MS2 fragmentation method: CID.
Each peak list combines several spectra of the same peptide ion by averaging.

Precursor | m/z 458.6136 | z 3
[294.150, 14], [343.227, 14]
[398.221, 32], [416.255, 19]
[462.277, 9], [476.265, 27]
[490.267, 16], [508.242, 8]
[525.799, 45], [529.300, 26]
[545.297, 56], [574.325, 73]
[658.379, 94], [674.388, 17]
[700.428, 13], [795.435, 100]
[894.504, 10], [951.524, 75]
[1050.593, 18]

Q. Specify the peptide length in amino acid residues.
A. 12 residues in total.

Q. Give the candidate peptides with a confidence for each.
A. ILPVGVHLEQLR
ID confidence: 99%
Also possible: none close

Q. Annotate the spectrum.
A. 294.150 int GVH, 398.221 y6²⁺, 416.255 y3, 476.265 y8²⁺, 490.267 int PVGVH, 508.242 int HLEQ, 525.799 y9²⁺, 545.297 y4, 574.325 y10²⁺, 658.379 y5, 795.435 y6, 894.504 y7, 951.524 y8, 1050.593 y9

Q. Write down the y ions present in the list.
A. y3, y4, y5, y6, y7, y8, y9 and y10.

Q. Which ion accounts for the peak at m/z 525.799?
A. The ion observed at m/z 525.799 is y9²⁺. It represents the last 9 residues (VGVHLEQLR), charge 2+.